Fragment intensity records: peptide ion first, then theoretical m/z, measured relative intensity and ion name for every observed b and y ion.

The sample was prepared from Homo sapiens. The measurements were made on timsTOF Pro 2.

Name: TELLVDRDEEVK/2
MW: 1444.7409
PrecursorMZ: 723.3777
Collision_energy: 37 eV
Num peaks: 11
344.18 57 b3
457.27 59 b4
556.33 80 b5
619.29 37 y5
671.36 57 b6
890.42 29 y7
942.49 38 b8
989.49 100 y8
1102.57 48 y9
1200.57 51 b10
1299.64 11 b11

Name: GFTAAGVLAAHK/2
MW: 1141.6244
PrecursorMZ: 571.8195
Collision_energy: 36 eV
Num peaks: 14
205.10 47 b2
284.17 23 y2
306.14 67 b3
355.21 24 y3
426.25 39 y4
505.24 22 b6
539.33 47 y5
604.31 16 b7
638.40 4 y6
695.42 100 y7
766.46 51 y8
837.49 42 y9
859.47 34 b10
938.54 18 y10

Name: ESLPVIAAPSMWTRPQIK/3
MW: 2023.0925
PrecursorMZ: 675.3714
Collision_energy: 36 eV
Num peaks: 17
427.22 38 b4
464.77 77 y7++
485.31 38 y4
530.29 55 y8++
622.33 69 y10++
657.85 26 y11++
693.37 100 y12++
742.46 63 y6
749.91 57 y13++
799.45 65 y14++
847.97 77 y15++
928.54 54 y7
1059.58 47 y8
1146.61 53 y9
1243.66 33 y10
1314.70 30 y11
1385.74 44 y12

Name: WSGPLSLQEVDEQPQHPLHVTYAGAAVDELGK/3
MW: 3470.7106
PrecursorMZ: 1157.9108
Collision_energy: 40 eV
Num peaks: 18
446.26 72 y4
561.29 89 y5
628.31 53 b6
660.36 37 y6
731.39 67 y7
820.94 60 y16++
859.45 55 y9
889.47 100 y17++
1002.02 37 y19++
1093.55 59 y11
1130.57 78 y21++
1139.57 47 b20++
1188.08 71 y22++
1194.60 13 y12
1293.67 90 y13
1302.14 53 y24++
1422.71 87 y26++
1469.69 33 b13

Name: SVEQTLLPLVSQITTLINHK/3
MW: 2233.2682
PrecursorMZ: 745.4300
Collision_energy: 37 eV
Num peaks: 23
398.21 38 y3
444.21 66 b4
511.30 71 y4
545.26 29 b5
577.83 88 y10++
624.38 20 y5
627.36 83 y11++
658.34 58 b6
683.91 62 y12++
725.43 24 y6
732.43 53 y13++
771.42 89 b7
788.97 71 y14++
826.48 100 y7
845.52 58 y15++
868.48 22 b8
896.04 47 y16++
939.56 56 y8
981.56 33 b9
1024.59 41 y18++
1067.62 47 y9
1154.65 51 y10
1463.86 20 y13

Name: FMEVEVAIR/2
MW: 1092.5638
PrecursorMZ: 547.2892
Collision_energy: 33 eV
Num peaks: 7
359.24 64 y3
408.16 16 b3
458.31 100 y4
587.35 97 y5
686.42 59 y6
815.46 69 y7
946.50 61 y8

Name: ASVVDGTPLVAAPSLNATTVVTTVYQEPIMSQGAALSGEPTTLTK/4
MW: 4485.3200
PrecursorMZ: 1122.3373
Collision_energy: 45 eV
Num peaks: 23
357.21 56 b4
472.24 100 b5
563.34 91 y5
630.31 69 b7
660.39 45 y6
730.88 72 y15++
796.40 53 y16++
840.45 33 b9
846.46 35 y8
933.49 69 y9
939.51 100 b10
965.99 23 y19++
1010.55 30 b11
1030.02 77 y20++
1046.57 83 y10
1081.59 55 b12
1111.55 88 y21++
1117.61 22 y11
1161.09 82 y22++
1188.65 26 y12
1311.67 65 y25++
1460.76 55 y15
1563.84 24 b17

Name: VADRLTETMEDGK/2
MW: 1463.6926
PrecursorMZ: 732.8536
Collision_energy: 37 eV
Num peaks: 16
319.16 100 y3
442.24 69 b4
448.20 50 y4
579.24 37 y5
656.37 80 b6
680.29 38 y6
785.42 67 b7
809.33 25 y7
886.46 47 b8
910.38 39 y8
1017.50 35 b9
1023.47 47 y9
1146.55 68 b10
1261.57 48 b11
1318.59 20 b12
1365.63 34 y12

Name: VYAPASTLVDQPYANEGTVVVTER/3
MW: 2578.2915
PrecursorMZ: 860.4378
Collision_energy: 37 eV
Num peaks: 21
263.14 48 b2
334.18 100 b3
402.23 37 y7++
405.21 19 y3
502.27 37 b5
504.28 57 y4
589.30 36 b6
603.35 42 y5
690.35 34 b7
702.41 47 y6
717.86 40 y13++
803.43 26 b8
803.46 30 y7
860.48 19 y8
902.50 30 b9
1017.53 35 b10
1103.57 13 y10
1123.57 47 y21++
1145.58 28 b11
1174.61 19 y11
1434.72 35 y13

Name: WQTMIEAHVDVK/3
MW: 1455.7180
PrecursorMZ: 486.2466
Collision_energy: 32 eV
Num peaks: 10
246.18 100 y2
361.21 70 y3
399.21 33 y7++
460.28 54 y4
597.34 20 y5
655.81 59 b11++
668.37 77 y6
797.42 46 y7
910.50 31 y8
1142.59 28 y10

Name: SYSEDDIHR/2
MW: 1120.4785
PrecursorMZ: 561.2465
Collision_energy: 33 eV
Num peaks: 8
251.10 85 b2
425.26 48 y3
540.29 28 y4
655.32 96 y5
697.23 31 b6
784.36 52 y6
871.39 100 y7
1034.45 36 y8

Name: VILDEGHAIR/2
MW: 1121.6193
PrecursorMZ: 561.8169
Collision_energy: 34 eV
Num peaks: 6
359.24 17 y3
496.30 33 y4
553.32 32 y5
682.36 65 y6
797.39 29 y7
910.47 100 y8

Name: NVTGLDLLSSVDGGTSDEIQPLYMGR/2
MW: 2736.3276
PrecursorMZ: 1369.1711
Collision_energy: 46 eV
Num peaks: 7
363.18 91 y3
526.24 100 y4
600.30 63 b6
713.38 73 b7
736.38 87 y6
864.44 28 y7
913.50 53 b9

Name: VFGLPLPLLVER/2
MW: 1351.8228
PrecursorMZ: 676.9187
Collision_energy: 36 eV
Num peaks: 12
247.14 18 b2
304.16 57 y2
304.17 100 b3
403.23 27 y3
417.25 28 b4
516.31 19 y4
627.39 28 b6
726.45 41 y6
839.53 23 y7
936.59 43 y8
1106.69 48 y10
1253.76 11 y11